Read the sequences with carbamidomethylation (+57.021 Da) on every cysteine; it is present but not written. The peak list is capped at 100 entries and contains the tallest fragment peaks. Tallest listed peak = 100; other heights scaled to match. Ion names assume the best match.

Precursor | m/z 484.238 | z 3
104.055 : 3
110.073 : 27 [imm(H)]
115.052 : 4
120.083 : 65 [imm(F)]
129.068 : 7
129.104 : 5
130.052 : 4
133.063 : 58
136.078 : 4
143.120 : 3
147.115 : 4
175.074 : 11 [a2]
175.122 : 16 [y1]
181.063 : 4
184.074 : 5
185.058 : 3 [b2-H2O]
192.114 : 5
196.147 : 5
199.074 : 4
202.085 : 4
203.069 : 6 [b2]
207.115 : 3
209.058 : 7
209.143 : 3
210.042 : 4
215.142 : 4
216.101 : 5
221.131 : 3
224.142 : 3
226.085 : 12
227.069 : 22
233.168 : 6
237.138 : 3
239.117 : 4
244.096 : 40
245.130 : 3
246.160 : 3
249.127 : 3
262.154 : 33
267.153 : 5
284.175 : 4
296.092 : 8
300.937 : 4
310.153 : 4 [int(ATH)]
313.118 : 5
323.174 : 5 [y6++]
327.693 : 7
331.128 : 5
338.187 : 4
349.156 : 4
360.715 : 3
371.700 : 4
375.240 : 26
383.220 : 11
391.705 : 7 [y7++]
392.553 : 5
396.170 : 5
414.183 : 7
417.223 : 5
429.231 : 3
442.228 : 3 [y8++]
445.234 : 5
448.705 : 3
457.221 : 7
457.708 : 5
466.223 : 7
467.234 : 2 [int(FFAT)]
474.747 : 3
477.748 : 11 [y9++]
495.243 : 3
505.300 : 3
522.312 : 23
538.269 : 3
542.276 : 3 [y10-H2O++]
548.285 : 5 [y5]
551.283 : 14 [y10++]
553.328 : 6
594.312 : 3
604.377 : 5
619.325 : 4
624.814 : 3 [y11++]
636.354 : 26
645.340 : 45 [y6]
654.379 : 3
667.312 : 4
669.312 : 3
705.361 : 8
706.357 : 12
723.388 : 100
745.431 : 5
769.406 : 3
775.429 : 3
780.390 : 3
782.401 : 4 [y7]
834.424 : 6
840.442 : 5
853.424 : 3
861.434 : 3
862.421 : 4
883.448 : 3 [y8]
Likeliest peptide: DSFFATHPATSNR, 90%
Modifications: none
Elemental formula: C63H91N19O21
Monoisotopic mass: 1449.6637 Da
Explained intensity: 26%
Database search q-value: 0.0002
From protein: Protease HtpX homolog (htpX, A0AAW9JVF6)
Protein positions: 281-293
Order not fixed by the main ion series: D1-S2, A9-N12
Apparently also in the isolation window: DQSNFLSR (2+, m/z 483.74): b2 244.096, y2 262.154, b3 331.128, y3 375.240, y4 522.312, y5 636.354, y6 723.388

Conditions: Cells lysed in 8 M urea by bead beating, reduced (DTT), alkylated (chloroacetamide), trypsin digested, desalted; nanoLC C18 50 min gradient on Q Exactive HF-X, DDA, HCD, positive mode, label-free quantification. The proteins underwent trypsin digestion. These are HCD spectra acquired on Q Exactive HF-X.